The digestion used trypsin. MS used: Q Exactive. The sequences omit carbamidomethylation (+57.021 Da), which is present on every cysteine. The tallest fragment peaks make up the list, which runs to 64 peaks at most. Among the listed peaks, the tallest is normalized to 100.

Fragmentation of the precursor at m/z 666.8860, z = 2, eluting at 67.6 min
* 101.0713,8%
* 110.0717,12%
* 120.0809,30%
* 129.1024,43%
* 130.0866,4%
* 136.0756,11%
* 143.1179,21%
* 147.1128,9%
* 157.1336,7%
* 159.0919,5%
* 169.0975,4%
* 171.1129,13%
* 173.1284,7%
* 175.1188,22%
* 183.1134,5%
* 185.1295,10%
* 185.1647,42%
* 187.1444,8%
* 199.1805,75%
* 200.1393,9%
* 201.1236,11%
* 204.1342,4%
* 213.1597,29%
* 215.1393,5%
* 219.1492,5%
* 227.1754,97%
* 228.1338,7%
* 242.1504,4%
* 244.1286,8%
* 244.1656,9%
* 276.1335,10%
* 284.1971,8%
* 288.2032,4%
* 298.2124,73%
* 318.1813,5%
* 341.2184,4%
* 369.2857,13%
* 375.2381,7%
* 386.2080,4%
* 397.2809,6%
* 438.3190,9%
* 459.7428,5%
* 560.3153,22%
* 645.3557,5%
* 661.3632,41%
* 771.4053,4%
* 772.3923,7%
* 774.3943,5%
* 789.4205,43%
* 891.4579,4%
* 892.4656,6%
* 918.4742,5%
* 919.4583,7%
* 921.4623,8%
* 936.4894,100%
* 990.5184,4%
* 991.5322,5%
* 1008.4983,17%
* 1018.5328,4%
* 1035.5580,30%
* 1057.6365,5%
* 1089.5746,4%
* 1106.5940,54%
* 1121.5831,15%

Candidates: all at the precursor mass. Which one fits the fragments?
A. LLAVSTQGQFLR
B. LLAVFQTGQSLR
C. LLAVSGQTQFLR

LLAVFQTGQSLR, option B.

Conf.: 0.99
Annotated peaks: 936.4894 y(8), 227.1754 b(2), 199.1805 a(2), 298.2124 b(3), 1106.5940 y(10), 789.4205 y(7), 661.3632 y(6), 1035.5580 y(9), 120.0809 imm. F, 175.1188 y(1), 560.3153 y(5), 143.1179 internal-AV-28, 171.1129 internal-AV, 369.2857 a(4), 201.1236 internal-SL, 276.1335 internal-FQ, 185.1295 internal-LA, 101.0713 imm. Q, 284.1971 internal-LAV, 772.3923 y(7)-17, 375.2381 y(3), 157.1336 internal-LA-28, 919.4583 y(8)-17, 173.1284 internal-SL-28, 397.2809 b(4), 183.1134 internal-SL-18, 918.4742 y(8)-18, 318.1813 internal-AVF, 459.7428 y(8)-18^2+, 1089.5746 y(10)-17, 386.2080 y(7)-18^2+, 1018.5328 y(9)-17, 288.2032 y(2), 771.4053 y(7)-18